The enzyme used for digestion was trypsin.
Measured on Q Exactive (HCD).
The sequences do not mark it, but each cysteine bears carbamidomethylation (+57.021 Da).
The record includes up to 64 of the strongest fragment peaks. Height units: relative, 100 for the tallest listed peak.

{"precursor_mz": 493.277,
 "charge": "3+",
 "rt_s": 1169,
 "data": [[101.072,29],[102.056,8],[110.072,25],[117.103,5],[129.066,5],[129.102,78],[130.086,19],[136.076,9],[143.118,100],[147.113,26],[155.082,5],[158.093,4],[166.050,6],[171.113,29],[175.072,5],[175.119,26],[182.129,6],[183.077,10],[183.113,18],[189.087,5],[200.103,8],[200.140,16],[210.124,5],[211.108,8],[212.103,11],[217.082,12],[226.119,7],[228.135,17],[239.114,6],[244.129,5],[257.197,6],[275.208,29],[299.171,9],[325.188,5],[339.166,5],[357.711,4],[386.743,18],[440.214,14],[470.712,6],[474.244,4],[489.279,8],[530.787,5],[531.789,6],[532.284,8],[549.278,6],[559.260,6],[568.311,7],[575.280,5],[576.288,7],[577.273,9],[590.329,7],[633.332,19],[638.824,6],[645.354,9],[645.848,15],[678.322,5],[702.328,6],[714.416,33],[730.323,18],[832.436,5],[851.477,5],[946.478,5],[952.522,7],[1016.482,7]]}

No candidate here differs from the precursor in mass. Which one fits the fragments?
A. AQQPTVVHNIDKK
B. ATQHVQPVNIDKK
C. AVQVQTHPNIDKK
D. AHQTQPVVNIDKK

Selected: C, AVQVQTHPNIDKK.

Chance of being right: 99%
Peak assignments: 101.072: Q immonium, 110.072: H immonium, 129.102: y1-H2O, 130.086: y1-NH3, 143.118: a2, 147.113: y1, 171.113: b2, 257.197: y2-H2O, 275.208: y2, 299.171: b3, 325.188: int. PNI, 357.711: y6²⁺, 440.214: int. PNID, 531.789: y9-H2O²⁺, 532.284: y9-NH3²⁺, 568.311: int. PNIDK, 590.329: y10²⁺, 645.354: y11-H2O²⁺, 645.848: y11-NH3²⁺, 714.416: y6, 851.477: y7, 952.522: y8